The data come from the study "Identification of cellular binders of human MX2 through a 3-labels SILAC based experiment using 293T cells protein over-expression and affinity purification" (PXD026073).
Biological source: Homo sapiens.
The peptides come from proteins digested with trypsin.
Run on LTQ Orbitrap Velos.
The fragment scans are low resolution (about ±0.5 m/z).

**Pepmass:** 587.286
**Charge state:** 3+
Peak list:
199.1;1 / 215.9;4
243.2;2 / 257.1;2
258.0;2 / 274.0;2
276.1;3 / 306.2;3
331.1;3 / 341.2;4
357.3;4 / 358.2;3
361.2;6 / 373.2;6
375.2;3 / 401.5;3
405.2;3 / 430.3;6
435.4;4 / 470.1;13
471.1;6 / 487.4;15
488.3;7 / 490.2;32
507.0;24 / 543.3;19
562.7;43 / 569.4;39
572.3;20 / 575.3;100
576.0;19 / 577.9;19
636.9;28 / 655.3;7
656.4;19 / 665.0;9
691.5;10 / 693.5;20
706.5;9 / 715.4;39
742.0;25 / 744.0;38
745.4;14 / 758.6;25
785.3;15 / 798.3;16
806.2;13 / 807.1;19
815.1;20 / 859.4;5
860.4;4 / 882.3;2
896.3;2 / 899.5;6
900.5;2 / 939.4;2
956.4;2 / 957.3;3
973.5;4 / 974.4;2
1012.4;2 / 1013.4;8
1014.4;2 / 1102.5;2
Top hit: WSTIIE(+57.02)NNFQEGHK (65%)
Measured neutral mass: 1758.836 Da
Explained peaks: 341.2 y3; 470.1 y4; 745.4 y6; 373.2 y6 2+; 859.4 y7; 430.3 y7 2+; 973.5 y8; 487.4 y8 2+; 693.5 y11 2+; 744.0 y12 2+; 274.0 b2; 375.2 b3; 807.1 b13 2+; 956.4 y8-NH3; 357.3 b3-H2O; 798.3 b13-H2O 2+; 636.9 y10 2+ or b10-H2O 2+; 974.4 y8 isotope